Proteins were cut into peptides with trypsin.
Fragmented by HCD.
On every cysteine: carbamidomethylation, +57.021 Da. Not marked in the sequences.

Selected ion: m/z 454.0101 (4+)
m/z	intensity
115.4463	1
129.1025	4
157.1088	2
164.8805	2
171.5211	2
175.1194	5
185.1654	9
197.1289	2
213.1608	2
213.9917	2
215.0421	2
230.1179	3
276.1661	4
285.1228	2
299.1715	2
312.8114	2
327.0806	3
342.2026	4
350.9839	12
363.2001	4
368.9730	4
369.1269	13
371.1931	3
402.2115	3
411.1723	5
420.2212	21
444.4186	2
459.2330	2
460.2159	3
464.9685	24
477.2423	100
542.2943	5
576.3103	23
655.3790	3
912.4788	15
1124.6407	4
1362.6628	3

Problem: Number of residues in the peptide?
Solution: Peptide length = 17 residues.

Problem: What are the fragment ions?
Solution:
  175.1194 y1
  276.1661 y2
  363.2001 y3
  420.2212 y4
  477.2423 y5
  576.3103 y6
  542.2943 b5
  655.3790 b6
  912.4788 b8
  1124.6407 b10
  157.1088 y1-H2O
  402.2115 y4-H2O
  459.2330 y5-H2O
  460.2159 y5-NH3
  230.1179 y5-H2O++
  185.1654 internal IV-CO
  213.1608 internal IV
  299.1715 internal GQI
  342.2026 internal EIV
  371.1931 internal IQE

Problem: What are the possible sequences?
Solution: LDKGQIQEIVLVGGSTR
Probability correct: 99%
Other contenders: n/a

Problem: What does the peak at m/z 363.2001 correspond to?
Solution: What appears at m/z 363.2001 is y3, namely the last 3 residues (STR), charge 1+.

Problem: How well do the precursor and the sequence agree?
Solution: The deviation from the calculated m/z of 454.0099 is +0.4 ppm.

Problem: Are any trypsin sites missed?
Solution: 1 missed: after K3.

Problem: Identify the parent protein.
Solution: Heat shock-related 70 kDa protein 2 (HSPA2, P54652), residues 329 to 345.